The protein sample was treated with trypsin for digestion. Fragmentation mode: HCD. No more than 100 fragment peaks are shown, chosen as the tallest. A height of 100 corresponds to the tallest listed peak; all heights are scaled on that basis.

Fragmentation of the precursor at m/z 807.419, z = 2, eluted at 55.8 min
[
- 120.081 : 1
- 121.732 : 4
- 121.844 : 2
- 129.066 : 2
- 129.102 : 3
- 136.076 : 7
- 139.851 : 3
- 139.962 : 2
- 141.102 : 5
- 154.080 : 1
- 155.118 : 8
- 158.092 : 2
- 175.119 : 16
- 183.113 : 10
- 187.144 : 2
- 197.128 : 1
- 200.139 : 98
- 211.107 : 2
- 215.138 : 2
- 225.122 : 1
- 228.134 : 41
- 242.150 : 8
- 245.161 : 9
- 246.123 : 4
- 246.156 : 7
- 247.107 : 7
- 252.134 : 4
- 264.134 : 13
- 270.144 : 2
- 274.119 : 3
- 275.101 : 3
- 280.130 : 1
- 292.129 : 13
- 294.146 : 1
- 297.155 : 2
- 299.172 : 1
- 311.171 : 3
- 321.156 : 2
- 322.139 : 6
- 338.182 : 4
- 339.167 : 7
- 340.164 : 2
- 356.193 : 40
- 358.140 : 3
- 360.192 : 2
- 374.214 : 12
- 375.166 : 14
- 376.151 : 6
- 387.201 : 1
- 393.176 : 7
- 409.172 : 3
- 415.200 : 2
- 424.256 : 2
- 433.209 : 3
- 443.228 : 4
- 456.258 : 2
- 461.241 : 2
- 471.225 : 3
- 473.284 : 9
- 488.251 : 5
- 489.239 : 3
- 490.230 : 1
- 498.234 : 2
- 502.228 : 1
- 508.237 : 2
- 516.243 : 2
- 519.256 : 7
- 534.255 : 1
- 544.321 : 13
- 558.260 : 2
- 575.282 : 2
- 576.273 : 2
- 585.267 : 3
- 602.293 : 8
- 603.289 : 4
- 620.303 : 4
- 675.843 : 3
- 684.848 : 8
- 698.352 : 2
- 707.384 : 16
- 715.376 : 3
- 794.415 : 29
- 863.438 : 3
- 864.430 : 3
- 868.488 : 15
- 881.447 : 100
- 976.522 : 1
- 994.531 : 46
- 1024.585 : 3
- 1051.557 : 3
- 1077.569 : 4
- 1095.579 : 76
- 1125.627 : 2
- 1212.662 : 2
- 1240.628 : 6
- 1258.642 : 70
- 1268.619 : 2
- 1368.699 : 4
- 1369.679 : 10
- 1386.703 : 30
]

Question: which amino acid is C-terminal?
That is arginine (R).

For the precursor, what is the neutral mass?
Multiplying (m/z − 1.00728) by 2 gives a neutral mass of 1612.823 Da.

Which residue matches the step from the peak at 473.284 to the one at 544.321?
Subtraction gives 71.037, which matches the residue mass of alanine (A) (71.037).

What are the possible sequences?
NIQYTISSYAVQAR, probability 99%

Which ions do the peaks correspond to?
immonium Y 136.076, y1-NH3 158.092, y1 175.119, internal TI-CO 187.144, internal TI-H2O 197.128, a2 200.139, b2-NH3 211.107, internal TI 215.138, b2 228.134, internal IQ 242.150, y2 246.156, internal QY-CO 264.134, internal QY 292.129, internal AVQ 299.172, internal SYA 322.139, b3-H2O 338.182, b3-NH3 339.167, b3 356.193, y3 374.214, internal QYT-H2O 375.166, internal QYT 393.176, internal SSYA 409.172, y4-NH3 456.258, y4 473.284, b4-NH3 502.228, b4 519.256, y5 544.321, b5-H2O 602.293, b5 620.303, y12-H2O++ 684.848, y6 707.384, b6-H2O 715.376, y7 794.415, y8-H2O 863.438, y8 881.447, y9-H2O 976.522, y9 994.531, y10-H2O 1077.569, y10 1095.579, b11 1240.628, y11 1258.642, y12-NH3 1369.679, y12 1386.703

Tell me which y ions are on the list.
y1, y2, y3, y4, y5, y6, y7, y8, y9, y10, y11 and y12.

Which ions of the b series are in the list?
b2, b3, b4, b5 and b11.

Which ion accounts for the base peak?
m/z 881.447 is labelled y8, which refers to the last 8 residues (SSYAVQAR), charge 1+.

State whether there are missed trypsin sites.
None present.